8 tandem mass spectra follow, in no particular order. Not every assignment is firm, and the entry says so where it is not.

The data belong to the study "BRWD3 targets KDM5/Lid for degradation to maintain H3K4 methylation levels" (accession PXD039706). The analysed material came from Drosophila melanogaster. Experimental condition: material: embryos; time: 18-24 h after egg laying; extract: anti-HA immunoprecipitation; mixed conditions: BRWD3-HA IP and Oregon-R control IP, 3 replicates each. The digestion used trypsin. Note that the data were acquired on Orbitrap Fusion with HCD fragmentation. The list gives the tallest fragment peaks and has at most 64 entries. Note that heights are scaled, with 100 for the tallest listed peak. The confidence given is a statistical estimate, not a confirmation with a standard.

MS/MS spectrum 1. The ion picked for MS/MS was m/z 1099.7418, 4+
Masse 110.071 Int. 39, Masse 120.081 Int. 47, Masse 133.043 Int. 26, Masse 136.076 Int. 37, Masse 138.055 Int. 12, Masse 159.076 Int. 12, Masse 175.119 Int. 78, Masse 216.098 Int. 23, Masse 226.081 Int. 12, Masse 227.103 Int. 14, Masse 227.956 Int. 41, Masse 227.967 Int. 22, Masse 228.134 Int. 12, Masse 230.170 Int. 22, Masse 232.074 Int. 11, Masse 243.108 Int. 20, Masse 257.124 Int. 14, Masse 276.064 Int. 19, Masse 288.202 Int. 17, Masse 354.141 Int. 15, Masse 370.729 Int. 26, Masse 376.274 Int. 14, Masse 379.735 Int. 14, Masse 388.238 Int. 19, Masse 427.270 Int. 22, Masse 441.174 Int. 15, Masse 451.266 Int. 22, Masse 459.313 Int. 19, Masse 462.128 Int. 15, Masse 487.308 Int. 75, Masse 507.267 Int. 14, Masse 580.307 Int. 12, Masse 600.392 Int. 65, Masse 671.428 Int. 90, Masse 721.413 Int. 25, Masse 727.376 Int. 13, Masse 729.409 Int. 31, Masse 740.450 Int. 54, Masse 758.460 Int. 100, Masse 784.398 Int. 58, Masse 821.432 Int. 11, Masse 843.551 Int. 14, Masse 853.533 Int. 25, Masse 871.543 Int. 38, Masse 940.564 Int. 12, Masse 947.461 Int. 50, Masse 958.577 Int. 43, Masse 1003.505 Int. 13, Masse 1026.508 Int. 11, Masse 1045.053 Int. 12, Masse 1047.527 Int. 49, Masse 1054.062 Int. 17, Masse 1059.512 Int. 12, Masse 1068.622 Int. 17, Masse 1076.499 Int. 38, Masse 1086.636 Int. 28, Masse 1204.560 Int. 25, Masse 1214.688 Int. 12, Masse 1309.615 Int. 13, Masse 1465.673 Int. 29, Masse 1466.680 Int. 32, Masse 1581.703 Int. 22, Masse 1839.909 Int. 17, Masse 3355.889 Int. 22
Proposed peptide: (+229.16)-TGVLASLSQQNLVDC(+57.02)ADDYGNM(+15.99)GC(+57.02)DGGFQEYGFEYIR selected as M+1
Confidence in the match: probable
Close rivals: (+229.16)-TGVLASLSQQNLVDC(+57.02)ADDYGN(+0.98)M(+15.99)GC(+57.02)DGGFQEYGFEYIR [outside chance]
A deamidated peptide is hard to tell from a heavier isotope of the unmodified one.
Molecular formula: C185[13C]4H281N48[15N]O66S3 | Calculated mass: 4393.9405 Da | Bonds covered: 19 of 36 | Source protein: LD36817p (CtsL2, Q7K0S6) | Residues: 172-208 | Taxon: Drosophila melanogaster
Peaks accounted for, assuming the first:
120.08	immonium F
133.04	immonium C(cam)
136.08	immonium Y
159.08	int. AS
175.12	y1
216.10	int. SQ
228.13	int. NL
230.17	cleaved tag
232.07	int. C(+57.02)A
243.11	int. QN
257.12	int. QQ
276.06	int. DC(+57.02)
288.20	y2
388.24	b2
451.27	y3
459.31	a3
462.13	int. DC(+57.02)AD
487.31	b3
580.31	y4
600.39	b4
671.43	b5
727.38	y5
740.45	b6-H2O
758.46	b6
784.40	y6
843.55	a7
853.53	b7-H2O
871.54	b7
940.56	b8-H2O
947.46	y7
958.58	b8
1068.62	b9-H2O
1076.50	y8
1086.64	b9
1204.56	y9
1214.69	b10
1465.67	y12
1466.68	y12 isotope

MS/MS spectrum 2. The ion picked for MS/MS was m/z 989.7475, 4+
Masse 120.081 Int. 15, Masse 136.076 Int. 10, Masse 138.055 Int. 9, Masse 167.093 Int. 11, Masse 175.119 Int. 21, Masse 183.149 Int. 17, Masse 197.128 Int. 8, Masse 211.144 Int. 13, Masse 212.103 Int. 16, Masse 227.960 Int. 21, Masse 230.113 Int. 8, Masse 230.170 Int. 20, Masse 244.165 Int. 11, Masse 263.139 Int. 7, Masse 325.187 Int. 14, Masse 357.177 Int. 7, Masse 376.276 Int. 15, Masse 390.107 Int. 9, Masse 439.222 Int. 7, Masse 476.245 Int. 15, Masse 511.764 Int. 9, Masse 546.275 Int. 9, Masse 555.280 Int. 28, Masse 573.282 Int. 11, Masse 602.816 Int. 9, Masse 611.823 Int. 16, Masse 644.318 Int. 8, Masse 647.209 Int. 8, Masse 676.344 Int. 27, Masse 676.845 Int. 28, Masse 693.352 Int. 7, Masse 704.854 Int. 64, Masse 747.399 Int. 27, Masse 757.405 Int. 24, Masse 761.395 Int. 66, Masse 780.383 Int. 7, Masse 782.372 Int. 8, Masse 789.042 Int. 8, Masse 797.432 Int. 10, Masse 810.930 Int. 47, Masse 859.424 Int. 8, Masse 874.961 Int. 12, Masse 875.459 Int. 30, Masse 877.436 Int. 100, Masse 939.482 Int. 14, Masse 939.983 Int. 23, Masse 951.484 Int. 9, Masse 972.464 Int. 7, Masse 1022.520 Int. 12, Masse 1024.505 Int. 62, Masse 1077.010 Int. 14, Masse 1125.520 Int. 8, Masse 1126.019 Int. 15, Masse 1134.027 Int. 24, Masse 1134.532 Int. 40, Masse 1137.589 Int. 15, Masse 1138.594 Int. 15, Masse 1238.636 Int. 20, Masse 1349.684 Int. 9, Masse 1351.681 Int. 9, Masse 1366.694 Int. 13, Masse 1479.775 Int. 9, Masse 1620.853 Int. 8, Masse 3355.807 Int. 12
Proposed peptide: (+229.16)-NNDALH(+57.02)ASLEGLVQEC(+57.02)DNPLLQTLFPSGSSTSVR
Confidence in the match: probable
Molecular formula: C165[13C]4H272N47[15N]O59S | Calculated mass: 3954.9584 Da | Precursor error: +0.6 ppm | Bonds covered: 24 of 33 | Source protein: Myosin heavy chain 95F (jar, Q01989) | Residues: 597-630 | Taxon: Drosophila melanogaster
Peaks accounted for:
120.08	immonium F
175.12	y1
183.15	int. PL-CO
211.14	int. PL
212.10	int. NP
230.11	int. QT
230.17	cleaved tag
325.19	int. NPL
357.18	int. VQE
390.11	int. C(+57.02)DN
439.22	y9++
476.25	b6++
511.76	b7++
546.28	b8-H2O++
555.28	b8++
573.28	b3
602.82	b9-H2O++
611.82	b9++
644.32	b4
676.34	b10++
676.85	b10++ isotope
693.35	y7
704.85	b11++
757.41	b5
761.40	b12++
780.38	y8
810.93	b13++
859.42	y9-H2O
874.96	b14++
877.44	y9
939.48	b15++
939.98	b15++ isotope
951.48	b6
1022.52	b7
1024.51	y10
1077.01	b17++
1125.52	b18-NH3++
1126.02	b18-NH3++ isotope
1134.03	b18++
1134.53	b18++ isotope
1137.59	y11
1138.59	y11 isotope
1238.64	y12
1351.68	b10
1366.69	y13
1479.78	y14
1620.85	b13

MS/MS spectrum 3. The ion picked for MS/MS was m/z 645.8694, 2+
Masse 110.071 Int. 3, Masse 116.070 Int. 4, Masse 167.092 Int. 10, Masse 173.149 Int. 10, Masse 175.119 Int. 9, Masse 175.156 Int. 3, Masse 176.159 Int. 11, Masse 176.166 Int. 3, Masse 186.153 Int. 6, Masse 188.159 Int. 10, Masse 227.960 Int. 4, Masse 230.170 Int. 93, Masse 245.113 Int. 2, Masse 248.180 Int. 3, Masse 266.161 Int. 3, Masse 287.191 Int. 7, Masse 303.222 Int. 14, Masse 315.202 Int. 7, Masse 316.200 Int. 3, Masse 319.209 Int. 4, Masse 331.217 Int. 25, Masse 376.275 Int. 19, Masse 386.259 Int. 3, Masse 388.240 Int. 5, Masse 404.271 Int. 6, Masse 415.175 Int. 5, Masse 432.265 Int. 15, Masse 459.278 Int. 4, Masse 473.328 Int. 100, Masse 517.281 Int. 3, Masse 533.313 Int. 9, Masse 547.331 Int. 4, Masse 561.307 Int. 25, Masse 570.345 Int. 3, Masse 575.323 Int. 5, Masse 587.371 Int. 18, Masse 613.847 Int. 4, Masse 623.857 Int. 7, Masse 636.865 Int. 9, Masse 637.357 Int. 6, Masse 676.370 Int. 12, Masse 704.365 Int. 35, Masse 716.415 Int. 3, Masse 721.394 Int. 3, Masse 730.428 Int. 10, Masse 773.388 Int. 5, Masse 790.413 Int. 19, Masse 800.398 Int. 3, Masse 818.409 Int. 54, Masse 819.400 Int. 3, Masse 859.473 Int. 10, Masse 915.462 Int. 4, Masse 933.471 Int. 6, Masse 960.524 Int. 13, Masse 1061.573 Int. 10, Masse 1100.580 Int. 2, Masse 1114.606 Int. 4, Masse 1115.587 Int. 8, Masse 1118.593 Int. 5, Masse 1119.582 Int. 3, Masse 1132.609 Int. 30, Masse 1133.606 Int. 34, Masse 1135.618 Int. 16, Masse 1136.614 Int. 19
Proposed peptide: (+229.16)-TTEE(+14.02)NPK(+229.16)
Confidence in the match: favoured
Close rivals: (+229.16)-TTE(+14.02)ENPK(+229.16) [outside chance]
The site of the modification is ambiguous.
Source protein: Elongation factor 1-alpha 1 (eEF1alpha1, P08736) | Residues: 386-392 | Taxon: Drosophila melanogaster
Peaks accounted for, assuming the first:
230.17	cleaved tag
303.22	a1
331.22	b1
376.28	y1
404.27	a2
432.27	b2
473.33	y2
533.31	a3
561.31	b3
570.35	y3-NH3
587.37	y3
636.87	parent-H2O++
637.36	parent-NH3++
676.37	a4
704.37	b4
730.43	y4
790.41	a5
800.40	b5-H2O
818.41	b5
859.47	y5
915.46	b6
960.52	y6

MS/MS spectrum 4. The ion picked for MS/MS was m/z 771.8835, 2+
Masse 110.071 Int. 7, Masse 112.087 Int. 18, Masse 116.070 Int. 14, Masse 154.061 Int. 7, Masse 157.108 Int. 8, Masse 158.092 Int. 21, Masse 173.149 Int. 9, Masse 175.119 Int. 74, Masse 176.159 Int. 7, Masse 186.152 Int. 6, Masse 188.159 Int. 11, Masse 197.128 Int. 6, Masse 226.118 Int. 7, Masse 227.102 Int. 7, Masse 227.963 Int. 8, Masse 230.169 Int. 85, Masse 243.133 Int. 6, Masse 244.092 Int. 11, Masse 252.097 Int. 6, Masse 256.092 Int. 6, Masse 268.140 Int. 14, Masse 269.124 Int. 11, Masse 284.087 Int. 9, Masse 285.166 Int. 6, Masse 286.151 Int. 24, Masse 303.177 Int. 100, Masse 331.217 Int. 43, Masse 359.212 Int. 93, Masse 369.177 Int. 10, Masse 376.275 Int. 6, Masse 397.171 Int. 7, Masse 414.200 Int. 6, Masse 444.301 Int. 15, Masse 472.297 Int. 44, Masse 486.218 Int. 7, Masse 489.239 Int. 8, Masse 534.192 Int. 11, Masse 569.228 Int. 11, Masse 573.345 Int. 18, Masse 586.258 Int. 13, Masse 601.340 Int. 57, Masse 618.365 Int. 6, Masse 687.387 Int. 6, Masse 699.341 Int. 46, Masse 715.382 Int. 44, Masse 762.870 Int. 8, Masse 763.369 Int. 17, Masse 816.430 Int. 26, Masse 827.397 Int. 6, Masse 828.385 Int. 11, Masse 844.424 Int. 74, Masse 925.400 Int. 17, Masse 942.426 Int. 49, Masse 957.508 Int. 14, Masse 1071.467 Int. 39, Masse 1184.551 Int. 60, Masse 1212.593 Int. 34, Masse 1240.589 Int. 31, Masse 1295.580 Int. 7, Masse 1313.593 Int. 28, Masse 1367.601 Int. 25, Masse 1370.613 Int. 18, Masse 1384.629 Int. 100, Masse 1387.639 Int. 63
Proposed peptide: (+229.16)-ELENELD(-18.01)GEQR
Confidence in the match: probable
Molecular formula: C61[13C]4H104N17[15N]O25 | Calculated mass: 1541.7525 Da | Precursor error: -0.0 ppm | Bonds covered: 9 of 10
Peaks accounted for:
112.09	immonium R-NH3
157.11	y1-H2O
158.09	y1-NH3
175.12	y1
230.17	cleaved tag
243.13	int. LE
244.09	int. EN
284.09	int. D(-18.01)GE
285.17	y2-H2O
286.15	y2-NH3
303.18	y2
331.22	a1
359.21	b1
397.17	int. ELD(-18.01)G
444.30	a2
472.30	b2
486.22	int. LENE
489.24	y4
569.23	y5-NH3
573.35	a3
586.26	y5
601.34	b3
687.39	a4
699.34	y6
715.38	b4
762.87	parent-H2O++
763.37	parent-NH3++
816.43	a5
827.40	b5-NH3
828.39	y7
844.42	b5
925.40	y8-NH3
942.43	y8
957.51	b6
1071.47	y9
1184.55	y10
1212.59	a9
1240.59	b9

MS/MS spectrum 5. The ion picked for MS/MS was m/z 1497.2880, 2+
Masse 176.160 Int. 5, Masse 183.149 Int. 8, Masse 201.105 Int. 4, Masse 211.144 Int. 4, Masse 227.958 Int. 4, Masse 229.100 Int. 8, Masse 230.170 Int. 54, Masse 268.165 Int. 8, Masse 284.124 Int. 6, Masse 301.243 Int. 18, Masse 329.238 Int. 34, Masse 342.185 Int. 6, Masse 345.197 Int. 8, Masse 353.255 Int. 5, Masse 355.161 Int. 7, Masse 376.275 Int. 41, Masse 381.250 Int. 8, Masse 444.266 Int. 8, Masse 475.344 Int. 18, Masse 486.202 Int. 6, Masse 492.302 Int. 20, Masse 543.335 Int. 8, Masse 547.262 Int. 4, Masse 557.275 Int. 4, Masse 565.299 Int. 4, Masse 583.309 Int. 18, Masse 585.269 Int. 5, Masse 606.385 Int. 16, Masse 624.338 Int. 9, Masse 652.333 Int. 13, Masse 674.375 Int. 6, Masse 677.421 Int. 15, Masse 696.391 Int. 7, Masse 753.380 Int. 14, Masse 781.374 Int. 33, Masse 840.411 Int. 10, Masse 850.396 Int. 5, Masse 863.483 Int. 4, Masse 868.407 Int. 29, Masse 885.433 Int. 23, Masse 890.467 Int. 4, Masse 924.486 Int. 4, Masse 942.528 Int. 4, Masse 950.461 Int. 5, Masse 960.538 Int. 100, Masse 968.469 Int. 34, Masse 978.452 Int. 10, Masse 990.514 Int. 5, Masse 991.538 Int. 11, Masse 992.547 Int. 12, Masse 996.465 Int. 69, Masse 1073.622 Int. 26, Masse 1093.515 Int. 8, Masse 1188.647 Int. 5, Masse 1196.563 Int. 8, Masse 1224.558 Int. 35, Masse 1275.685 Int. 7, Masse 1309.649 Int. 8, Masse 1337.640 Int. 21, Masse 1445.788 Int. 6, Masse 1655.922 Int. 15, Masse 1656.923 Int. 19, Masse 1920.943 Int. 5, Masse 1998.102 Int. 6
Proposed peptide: (+229.16)-VYC(+57.02)ESQPMLPLGLSDIPGEAMVK(+229.16) selected as M+1
Confidence in the match: secure
Molecular formula: C127[13C]8H220N28[15N]2O39S3 | Calculated mass: 2991.5525 Da | Bonds covered: 19 of 22
Peaks accounted for:
183.15	int. LP-CO
201.11	int. PM-CO
211.14	int. LP
229.10	int. PM
230.17	cleaved tag
268.17	int. PLG
284.12	int. PGE
301.24	a1
329.24	b1
342.19	int. PML
355.16	int. PGEA
376.28	y1
381.25	int. LPLG
475.34	y2
486.20	int. PGEAM
492.30	b2
583.31	int. PLGLSD
585.27	int. PGEAMV
606.39	y3
624.34	a3
652.33	b3
677.42	y4
753.38	a4
781.37	b4
840.41	a5
850.40	b5-H2O
863.48	y6
868.41	b5
942.53	y7-H2O
960.54	y7
968.47	a6
978.45	b6-H2O
996.47	b6
1073.62	y8
1093.52	b7
1188.65	y9
1196.56	a8
1224.56	b8
1275.69	y10
1309.65	a9
1337.64	b9
1445.79	y12
1655.92	y14
1656.92	y14 isotope

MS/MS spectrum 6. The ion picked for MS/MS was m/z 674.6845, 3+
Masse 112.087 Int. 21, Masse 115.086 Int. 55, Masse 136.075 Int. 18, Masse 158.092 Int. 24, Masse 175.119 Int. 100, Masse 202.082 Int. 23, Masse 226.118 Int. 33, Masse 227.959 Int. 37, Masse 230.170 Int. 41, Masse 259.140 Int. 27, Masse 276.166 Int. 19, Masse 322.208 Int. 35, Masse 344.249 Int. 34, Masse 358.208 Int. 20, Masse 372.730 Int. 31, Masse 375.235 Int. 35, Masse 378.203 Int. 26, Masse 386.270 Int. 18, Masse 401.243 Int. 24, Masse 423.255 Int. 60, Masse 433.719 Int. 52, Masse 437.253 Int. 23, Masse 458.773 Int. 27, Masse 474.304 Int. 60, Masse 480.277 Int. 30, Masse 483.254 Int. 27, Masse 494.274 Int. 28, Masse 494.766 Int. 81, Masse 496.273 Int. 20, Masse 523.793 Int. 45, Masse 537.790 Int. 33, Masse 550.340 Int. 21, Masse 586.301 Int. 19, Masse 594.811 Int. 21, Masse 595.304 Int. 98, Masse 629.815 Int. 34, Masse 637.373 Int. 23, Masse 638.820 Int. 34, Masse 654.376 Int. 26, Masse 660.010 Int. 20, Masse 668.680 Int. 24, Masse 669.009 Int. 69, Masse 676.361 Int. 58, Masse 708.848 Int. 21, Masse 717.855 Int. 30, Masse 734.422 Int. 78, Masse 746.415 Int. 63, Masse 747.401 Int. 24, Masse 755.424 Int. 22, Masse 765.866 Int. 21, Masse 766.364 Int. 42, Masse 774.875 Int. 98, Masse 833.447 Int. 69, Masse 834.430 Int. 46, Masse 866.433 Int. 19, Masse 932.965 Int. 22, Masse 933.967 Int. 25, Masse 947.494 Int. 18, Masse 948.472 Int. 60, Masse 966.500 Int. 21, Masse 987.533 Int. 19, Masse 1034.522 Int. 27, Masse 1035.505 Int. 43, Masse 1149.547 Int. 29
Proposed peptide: (+229.16)-RPTSTTNSNSASN(+0.98)VVTR
Confidence in the match: favoured
Close rivals: (+229.16)-RPTSTTNSN(+0.98)SASNVVTR [outside chance]
The site of the modification is ambiguous.
Source protein: BRWD3 (BRWD3, Q9VC96) | Residues: 2010-2026 | Taxon: Drosophila melanogaster
Peaks accounted for, assuming the first:
112.09	immonium R-NH3
158.09	y1-NH3
175.12	y1
202.08	int. NS
230.17	cleaved tag
259.14	y2-NH3
276.17	y2
358.21	y3-NH3
375.24	y3
386.27	b1
437.25	b6++
474.30	y4
494.27	b7++
537.79	b8++
586.30	b9-NH3++
594.81	b9++
629.82	b10-NH3++
654.38	b4-NH3
668.68	parent-H2O+++
669.01	parent-NH3+++
676.36	y6
708.85	b12-NH3++
747.40	y7
755.42	b5-NH3
765.87	b13-H2O++
766.36	b13-NH3++
774.88	b13++
834.43	y8
948.47	y9
987.53	b7
1035.51	y10
1149.55	y11

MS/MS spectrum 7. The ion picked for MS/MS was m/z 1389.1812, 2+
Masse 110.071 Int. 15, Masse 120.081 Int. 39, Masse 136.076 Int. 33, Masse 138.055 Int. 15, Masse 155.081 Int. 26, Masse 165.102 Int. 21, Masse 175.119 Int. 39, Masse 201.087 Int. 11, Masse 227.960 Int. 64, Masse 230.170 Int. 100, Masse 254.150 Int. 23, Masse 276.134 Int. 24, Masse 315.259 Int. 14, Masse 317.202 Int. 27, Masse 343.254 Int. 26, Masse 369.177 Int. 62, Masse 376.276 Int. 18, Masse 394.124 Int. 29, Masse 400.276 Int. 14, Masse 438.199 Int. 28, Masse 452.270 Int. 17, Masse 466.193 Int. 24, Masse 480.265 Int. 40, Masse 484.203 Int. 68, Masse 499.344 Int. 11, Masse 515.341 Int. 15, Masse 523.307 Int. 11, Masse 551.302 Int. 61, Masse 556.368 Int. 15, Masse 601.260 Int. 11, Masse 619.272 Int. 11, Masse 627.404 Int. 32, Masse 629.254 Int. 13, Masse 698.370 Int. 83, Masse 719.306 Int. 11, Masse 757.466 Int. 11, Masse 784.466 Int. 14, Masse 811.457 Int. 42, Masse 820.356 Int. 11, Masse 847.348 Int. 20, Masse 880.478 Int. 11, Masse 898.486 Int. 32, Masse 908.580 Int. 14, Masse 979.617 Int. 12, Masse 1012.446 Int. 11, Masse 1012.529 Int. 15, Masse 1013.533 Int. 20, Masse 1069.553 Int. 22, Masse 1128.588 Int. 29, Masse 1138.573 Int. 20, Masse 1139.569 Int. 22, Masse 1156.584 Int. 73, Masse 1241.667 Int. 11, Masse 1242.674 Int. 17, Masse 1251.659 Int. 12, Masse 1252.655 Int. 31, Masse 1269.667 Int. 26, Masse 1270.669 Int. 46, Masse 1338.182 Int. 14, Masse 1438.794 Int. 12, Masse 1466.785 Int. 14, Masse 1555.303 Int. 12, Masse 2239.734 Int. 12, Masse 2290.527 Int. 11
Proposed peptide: (+229.16)-SYAFLSNGSLPVPGVDDYAEFQAT
Confidence in the match: probable
Molecular formula: C124[13C]4H186N27[15N]O41 | Calculated mass: 2776.3435 Da | Precursor error: +1.6 ppm | Bonds covered: 10 of 23
Peaks accounted for:
120.08	immonium F
136.08	immonium Y
230.17	cleaved tag
254.15	int. VPG
317.20	b1
369.18	int. PGVD
394.12	int. DDY
452.27	a2
480.27	b2
484.20	int. PGVDD
523.31	a3
551.30	b3
698.37	b4
811.46	b5
880.48	b6-H2O
898.49	b6
1012.53	b7
1069.55	b8
1128.59	a9
1138.57	b9-H2O
1139.57	b9-H2O isotope
1156.58	b9
1241.67	a10
1251.66	b10-H2O
1269.67	b10

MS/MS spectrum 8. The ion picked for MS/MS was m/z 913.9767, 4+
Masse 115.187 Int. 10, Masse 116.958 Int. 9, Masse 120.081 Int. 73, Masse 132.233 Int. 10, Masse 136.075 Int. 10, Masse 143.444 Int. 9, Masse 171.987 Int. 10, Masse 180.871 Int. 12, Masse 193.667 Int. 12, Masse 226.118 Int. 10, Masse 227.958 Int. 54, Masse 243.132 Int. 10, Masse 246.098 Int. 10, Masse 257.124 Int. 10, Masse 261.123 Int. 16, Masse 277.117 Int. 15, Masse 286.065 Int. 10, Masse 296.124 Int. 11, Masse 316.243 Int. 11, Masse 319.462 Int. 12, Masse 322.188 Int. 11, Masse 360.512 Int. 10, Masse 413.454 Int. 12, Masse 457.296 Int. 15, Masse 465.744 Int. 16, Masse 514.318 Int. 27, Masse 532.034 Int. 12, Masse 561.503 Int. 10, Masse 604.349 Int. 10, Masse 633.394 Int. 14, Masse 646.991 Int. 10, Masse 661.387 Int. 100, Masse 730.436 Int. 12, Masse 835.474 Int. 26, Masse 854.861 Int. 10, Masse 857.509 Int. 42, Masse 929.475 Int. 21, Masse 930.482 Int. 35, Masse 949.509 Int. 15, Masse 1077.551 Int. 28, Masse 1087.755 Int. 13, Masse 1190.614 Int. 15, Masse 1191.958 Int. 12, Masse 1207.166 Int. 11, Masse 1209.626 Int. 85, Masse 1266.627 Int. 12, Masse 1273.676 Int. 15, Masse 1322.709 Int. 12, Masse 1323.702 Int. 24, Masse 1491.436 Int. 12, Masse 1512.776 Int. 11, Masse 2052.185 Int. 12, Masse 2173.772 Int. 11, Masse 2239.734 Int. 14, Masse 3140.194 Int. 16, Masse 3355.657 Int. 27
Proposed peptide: (+229.16)-GGIGFPVSGGSGAQAAGADLETTVLPYVQSLAEFR selected as M+1
Confidence in the match: probable
Molecular formula: C160[13C]4H256N41[15N]O52 | Calculated mass: 3650.8783 Da | Bonds covered: 10 of 34 | Source protein: Cysteine--tRNA ligase, cytoplasmic (CysRS, Q7KN90) | Residues: 557-591 | Taxon: Drosophila melanogaster
Peaks accounted for:
120.08	immonium F
136.08	immonium Y
226.12	y3++
257.12	int. GAQ
322.19	y2
457.30	b3
514.32	b4
633.39	a5
661.39	b5
857.51	b7
949.51	y8
1209.63	y10
1273.68	b13
1322.71	y11
1323.70	y11 isotope